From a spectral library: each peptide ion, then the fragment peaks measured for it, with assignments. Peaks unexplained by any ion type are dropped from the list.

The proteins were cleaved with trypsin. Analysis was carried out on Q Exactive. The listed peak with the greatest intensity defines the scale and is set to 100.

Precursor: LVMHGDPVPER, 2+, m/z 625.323
<pre>
597.34:100 (y5)
453.73:41 (y8(2+))
110.07:41 (H immonium)
769.38:31 (y7)
185.17:22 (a2)
175.12:19 (y1)
213.16:19 (b2)
906.44:18 (y8)
269.11:18 (MH internal)
519.25:15 (y9(2+))
1037.48:13 (y9)
401.21:13 (y3)
653.31:13 (b6)
310.11:12 (HGD internal)
441.16:10 (MHGD internal)
384.19:9 (y3-NH3)
241.11:8 (MH-CO internal)
453.27:7 (a4)
104.05:6 (M immonium)
712.36:6 (y6)
568.78:5 (y10(2+))
481.26:4 (b4)
195.09:4 (HG internal)
</pre>
Probability correct: 99%

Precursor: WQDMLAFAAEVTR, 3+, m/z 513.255
<pre>
120.08:100 (F immonium)
575.32:33 (y5)
646.35:26 (y6)
175.12:21 (y1)
504.28:17 (y4)
375.24:15 (y3)
102.06:13 (E immonium)
159.09:11 (W immonium)
430.17:8 (b3)
793.42:8 (y7)
259.14:6 (y2-NH3)
745.33:5 (b6)
115.09:5 (AA-CO internal)
191.12:5 (AF-CO internal)
219.11:5 (AF internal)
864.47:5 (y8)
276.17:4 (y2)
431.20:4 (DMLA internal)
201.09:4 (AE internal)
201.12:4 (VT internal)
158.09:3 (y1-NH3)
360.16:3 (DML internal)
183.11:3 (VT-H2O internal)
728.31:3 (b6-NH3)
315.15:3 (b2)
247.08:3 (DM internal)
300.16:3 (AEV internal)
143.08:3 (AA internal)
173.09:3 (AE-CO internal)
375.13:3 (QDM internal)
272.12:3 (AAE internal)
561.22:3 (b4)
413.14:2 (b3-NH3)
</pre>
Probability correct: 99%

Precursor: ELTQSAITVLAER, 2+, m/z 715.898
<pre>
959.55:100 (y9)
688.40:69 (y6)
215.14:54 (a2)
872.52:50 (y8)
175.12:45 (y1)
230.11:33 (TQ internal)
1087.61:30 (y10)
101.07:24 (Q immonium)
1188.66:23 (y11)
243.13:23 (b2)
488.28:21 (y4)
587.35:17 (y5)
326.17:17 (b3-H2O)
375.20:15 (y3)
185.13:14 (AI internal)
1070.59:11 (y10-NH3)
225.12:10 (b2-H2O)
216.10:10 (QS internal)
201.12:10 (TV internal)
212.10:9 (TQ-H2O internal)
535.31:9 (y10-H2O(2+))
</pre>
Probability correct: 99%